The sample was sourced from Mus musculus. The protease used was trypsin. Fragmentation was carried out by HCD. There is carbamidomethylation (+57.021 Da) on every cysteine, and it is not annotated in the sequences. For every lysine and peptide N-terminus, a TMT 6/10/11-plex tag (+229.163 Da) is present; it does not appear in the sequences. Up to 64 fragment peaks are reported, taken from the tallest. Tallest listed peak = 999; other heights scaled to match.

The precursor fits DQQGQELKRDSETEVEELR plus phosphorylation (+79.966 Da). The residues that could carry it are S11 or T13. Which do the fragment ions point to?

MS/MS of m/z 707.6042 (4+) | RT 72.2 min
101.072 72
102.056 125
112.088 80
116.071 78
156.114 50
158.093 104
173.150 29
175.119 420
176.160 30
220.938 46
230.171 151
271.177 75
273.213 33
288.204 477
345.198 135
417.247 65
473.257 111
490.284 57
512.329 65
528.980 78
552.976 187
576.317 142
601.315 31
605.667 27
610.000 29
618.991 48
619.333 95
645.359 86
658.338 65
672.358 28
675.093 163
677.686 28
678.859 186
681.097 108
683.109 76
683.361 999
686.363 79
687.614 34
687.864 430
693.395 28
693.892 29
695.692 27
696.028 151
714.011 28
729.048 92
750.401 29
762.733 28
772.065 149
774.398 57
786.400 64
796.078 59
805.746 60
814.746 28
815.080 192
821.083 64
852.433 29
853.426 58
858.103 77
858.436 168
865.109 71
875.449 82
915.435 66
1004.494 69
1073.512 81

Assigned site S11: DQQGQELKRDS(+79.97)ETEVEELR. There is a fit between y7+ at 875.449 and y8+ at 1004.494 and S11, and none between y7+ at 875.449 and y8+ at 1004.494 and T13.

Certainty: 99%
Ion assignments: 101.072: imm Q | 102.056: imm E | 112.088: imm R-NH3 | 158.093: y1-NH3+ | 175.119: y1+ | 230.171: whole tag | 271.177: y2-NH3+ | 288.204: y2+ | 345.198: b1+ | 417.247: y3+ | 473.257: b2+ | 552.976: b10+++ | 601.315: b3+ | 645.359: y5+ | 658.338: b4+ | 683.109: precursor-H3PO4++++ | 693.395: b8++ | 693.892: b8++ 13C | 774.398: y6+ | 786.400: b5+ | 875.449: y7+ | 915.435: b6+ | 1004.494: y8+ | 1073.512: y9-H3PO4+